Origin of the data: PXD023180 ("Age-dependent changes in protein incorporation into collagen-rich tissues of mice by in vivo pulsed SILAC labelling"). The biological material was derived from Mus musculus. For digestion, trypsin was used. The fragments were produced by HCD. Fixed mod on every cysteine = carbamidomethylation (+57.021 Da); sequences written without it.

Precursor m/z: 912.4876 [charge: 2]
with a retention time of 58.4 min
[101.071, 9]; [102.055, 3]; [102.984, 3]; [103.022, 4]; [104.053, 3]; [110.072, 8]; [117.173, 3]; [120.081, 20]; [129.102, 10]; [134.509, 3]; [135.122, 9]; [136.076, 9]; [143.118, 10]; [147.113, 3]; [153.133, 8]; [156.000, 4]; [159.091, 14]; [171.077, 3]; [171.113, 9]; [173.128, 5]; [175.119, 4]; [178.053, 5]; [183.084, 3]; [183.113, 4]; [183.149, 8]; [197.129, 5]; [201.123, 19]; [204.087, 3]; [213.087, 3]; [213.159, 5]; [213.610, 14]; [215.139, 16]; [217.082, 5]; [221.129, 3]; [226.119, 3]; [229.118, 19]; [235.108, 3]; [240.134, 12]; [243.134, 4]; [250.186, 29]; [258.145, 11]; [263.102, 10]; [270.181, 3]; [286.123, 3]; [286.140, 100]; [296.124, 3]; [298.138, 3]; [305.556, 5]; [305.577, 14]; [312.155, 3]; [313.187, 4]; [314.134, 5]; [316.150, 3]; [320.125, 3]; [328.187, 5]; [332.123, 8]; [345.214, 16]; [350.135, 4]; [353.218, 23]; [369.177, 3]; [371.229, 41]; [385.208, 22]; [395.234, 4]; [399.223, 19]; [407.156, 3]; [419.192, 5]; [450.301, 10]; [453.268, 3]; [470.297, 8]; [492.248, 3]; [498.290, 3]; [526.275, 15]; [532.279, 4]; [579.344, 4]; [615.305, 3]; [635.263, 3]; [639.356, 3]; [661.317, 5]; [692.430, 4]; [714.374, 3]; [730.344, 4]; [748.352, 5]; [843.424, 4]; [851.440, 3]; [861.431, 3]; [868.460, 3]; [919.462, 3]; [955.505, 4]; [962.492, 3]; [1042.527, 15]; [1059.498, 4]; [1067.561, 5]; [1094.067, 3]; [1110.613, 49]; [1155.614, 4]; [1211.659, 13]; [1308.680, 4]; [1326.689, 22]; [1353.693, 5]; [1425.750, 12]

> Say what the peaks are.
b3+ (286.140) | y10+ (1110.613) | a4+ (371.229) | y2+ (250.186) | y12+ (1326.689) | DGLV internal (385.208) | b2+ (229.118) | b4+ (399.223) | a2+ (201.123) | y11+ (1211.659) | y13+ (1425.750) | a3+ (258.145) | y4+ (450.301) | immonium Y (136.076) | y1-H2O+ (135.122) | a5+ (470.297) | y1+ (153.133) | PTGYIE internal (661.317) | LVD internal (328.187) | PTGY internal (419.192) | DTP internal (314.134) | y5+ (579.344) | y12-H2O+ (1308.680) | y6+ (692.430) | PTGYI internal (532.279) | DTP-H2O internal (296.124) | GLV internal (270.181) | VDT internal (316.150) | b5+ (498.290) | VDT-H2O internal (298.138) | immonium E (102.055)

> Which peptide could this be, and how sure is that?
LDGLVDTPTGYIESLPK[+6.0201]
Confidence in the match: 99%
Could also be: none found

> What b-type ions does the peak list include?
b2, b3, b4 and b5.

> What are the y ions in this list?
y1, y2, y4, y5, y6, y10, y11, y12 and y13.